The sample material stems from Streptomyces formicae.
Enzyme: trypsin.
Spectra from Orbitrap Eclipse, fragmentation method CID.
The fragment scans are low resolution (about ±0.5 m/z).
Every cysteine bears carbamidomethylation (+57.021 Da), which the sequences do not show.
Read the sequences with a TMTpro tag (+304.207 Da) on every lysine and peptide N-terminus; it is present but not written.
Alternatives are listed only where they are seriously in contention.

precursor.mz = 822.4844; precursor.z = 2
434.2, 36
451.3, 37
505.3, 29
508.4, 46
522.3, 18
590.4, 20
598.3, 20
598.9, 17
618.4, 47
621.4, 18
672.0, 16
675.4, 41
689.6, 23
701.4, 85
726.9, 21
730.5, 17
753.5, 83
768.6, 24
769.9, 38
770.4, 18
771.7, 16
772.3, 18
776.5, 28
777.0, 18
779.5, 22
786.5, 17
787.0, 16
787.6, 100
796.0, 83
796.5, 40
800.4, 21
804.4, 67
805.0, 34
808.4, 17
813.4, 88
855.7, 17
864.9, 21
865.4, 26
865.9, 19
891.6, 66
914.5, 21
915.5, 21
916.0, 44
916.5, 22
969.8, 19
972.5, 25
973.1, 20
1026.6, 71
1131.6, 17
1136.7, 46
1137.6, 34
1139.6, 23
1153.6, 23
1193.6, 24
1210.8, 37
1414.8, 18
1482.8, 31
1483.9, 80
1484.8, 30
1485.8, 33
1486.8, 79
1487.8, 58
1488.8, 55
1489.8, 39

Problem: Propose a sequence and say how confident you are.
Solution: EALGGGSFLGK, 0.99

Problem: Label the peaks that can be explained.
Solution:
| m/z | ion |
|---|---|
| 451.3 | y1 |
| 508.4 | y2 |
| 621.4 | y3 |
| 768.6 | y4 |
| 1026.6 | y8 |
| 1139.6 | y9 |
| 1210.8 | y10 |
| 434.2 | b1 |
| 505.3 | b2 |
| 618.4 | b3 |
| 675.4 | b4 |
| 1136.7 | b9 |
| 1193.6 | b10 |
| 590.4 | a3 |
| 813.4 | p-H2O++ |
| 1137.6 | b9 iso1 |

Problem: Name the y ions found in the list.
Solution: y1, y2, y3, y4, y8, y9 and y10.

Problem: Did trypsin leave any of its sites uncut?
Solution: Zero missed sites.

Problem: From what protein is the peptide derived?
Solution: UDP-glucose 6-dehydrogenase (KY5_3218c, A0A291Q9N8), residues 315 to 325.